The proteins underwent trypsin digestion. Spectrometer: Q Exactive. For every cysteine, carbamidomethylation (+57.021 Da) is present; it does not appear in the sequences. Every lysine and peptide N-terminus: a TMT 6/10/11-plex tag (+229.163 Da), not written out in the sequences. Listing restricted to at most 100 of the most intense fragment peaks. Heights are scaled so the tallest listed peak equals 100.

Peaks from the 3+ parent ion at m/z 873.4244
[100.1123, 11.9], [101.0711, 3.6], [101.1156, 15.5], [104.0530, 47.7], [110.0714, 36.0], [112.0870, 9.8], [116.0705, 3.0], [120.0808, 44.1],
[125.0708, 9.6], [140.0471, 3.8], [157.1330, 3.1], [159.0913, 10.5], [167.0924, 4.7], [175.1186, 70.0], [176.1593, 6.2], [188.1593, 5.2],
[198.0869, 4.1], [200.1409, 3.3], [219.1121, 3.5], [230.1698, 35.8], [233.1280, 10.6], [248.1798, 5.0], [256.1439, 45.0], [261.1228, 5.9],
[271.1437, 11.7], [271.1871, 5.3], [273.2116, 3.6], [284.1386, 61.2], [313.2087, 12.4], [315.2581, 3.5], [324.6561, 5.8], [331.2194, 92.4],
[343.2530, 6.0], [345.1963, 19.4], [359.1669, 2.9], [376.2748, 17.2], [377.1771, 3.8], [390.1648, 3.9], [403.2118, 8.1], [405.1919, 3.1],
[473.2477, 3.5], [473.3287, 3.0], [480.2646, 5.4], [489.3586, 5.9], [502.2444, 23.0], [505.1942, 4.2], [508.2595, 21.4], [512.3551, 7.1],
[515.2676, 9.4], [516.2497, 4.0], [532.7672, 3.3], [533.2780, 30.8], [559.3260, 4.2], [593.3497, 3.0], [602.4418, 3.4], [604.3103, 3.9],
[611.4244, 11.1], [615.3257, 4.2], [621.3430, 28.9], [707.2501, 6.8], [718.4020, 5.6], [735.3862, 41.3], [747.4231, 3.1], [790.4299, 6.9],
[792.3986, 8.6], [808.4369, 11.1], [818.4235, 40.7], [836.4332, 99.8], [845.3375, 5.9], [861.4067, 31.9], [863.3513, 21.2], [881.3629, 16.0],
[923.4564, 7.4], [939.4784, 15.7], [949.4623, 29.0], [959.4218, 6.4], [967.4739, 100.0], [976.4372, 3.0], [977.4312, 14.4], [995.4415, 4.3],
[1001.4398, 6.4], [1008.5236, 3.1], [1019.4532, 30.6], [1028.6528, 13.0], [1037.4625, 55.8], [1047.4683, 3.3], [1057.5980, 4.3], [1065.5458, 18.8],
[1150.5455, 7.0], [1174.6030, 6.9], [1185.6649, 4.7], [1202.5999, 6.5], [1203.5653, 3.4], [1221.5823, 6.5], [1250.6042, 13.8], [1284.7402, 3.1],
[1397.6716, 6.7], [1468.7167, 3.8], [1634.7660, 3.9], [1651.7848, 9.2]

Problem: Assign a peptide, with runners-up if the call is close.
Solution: DYLNTMPWFAIPYEDSDRR [firm, 99%]

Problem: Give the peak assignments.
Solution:
Imm-M	104.0530
Imm-R-NH3	112.0870
Imm-F	120.0808
Imm-W	159.0913
y1	175.1186
int. FA	219.1121
tag ion	230.1698
int. PY-CO	233.1280
int. PW-CO	256.1439
int. PY	261.1228
int. PW	284.1386
y2-H2O	313.2087
y5 2+	324.6561
y2	331.2194
b1	345.1963
int. SDR	359.1669
int. PYE	390.1648
int. WFA	405.1919
a2	480.2646
int. PWFA	502.2444
int. PYED	505.1942
b2	508.2595
y4-H2O	515.2676
y4-NH3	516.2497
y4	533.2780
a3	593.3497
int. PWFAI	615.3257
b3	621.3430
int. PYEDSD	707.2501
b4	735.3862
a5	808.4369
b5-H2O	818.4235
b5	836.4332
a6	939.4784
b6-H2O	949.4623
b6	967.4739
y8-H2O	1019.4532
y8	1037.4625
y9	1150.5455
y10-H2O	1203.5653
y10	1221.5823
b8	1250.6042
b9	1397.6716
b10	1468.7167
y13-NH3	1634.7660
y13	1651.7848

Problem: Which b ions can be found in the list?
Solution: b1, b2, b3, b4, b5, b6, b8, b9 and b10.

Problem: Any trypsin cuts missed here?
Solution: Cleavage was missed after R18, for a total of 1.

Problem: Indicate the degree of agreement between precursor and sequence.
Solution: We calculate m/z 873.4231, so the error is +1.5 ppm.